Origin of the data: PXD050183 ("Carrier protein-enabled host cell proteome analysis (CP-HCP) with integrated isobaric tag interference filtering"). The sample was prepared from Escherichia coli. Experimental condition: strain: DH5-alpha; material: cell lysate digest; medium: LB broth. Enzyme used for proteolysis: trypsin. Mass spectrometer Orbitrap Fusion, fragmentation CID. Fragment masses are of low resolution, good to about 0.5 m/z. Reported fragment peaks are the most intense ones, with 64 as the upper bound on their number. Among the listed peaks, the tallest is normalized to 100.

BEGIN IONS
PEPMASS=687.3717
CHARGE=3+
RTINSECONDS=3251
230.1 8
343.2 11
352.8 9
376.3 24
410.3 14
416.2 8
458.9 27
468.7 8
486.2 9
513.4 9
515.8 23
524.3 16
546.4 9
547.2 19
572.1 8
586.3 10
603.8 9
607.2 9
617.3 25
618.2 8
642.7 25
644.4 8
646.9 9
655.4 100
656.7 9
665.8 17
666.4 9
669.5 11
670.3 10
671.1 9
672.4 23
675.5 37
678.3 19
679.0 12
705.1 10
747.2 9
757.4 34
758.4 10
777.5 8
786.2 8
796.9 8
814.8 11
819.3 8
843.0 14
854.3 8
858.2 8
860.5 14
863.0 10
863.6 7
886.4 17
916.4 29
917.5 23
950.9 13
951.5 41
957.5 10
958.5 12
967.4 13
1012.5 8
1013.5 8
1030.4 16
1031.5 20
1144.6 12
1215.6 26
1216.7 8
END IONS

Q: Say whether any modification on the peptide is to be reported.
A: Yes. Modification list: a TMT 6/10/11-plex tag on the N-terminus.

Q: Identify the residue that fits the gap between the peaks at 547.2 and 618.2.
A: Delta = 71.0; match: alanine (A) (residue mass 71.0).

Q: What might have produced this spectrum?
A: {"(+229.16)-IMASDLGLNPNSAGSDIR": 0.90}

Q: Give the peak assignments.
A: 343.2 = b1, 410.3 = y8(2+), 458.9 = y9(2+), 515.8 = y10(2+) or b8(2+), 547.2 = y5, 572.1 = y11(2+), 618.2 = y6, 669.5 = b11-18(2+), 678.3 = b11(2+), 747.2 = b5, 757.4 = b13(2+), 786.2 = b14(2+), 819.3 = y8, 860.5 = b6, 916.4 = y9, 1030.4 = y10 or b8, 1144.6 = b9

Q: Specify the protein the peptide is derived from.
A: Ribosome-recycling factor (frr, P0A807), residues 82 to 99.

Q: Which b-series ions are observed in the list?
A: b1, b5, b6, b9, b11, b13 and b14.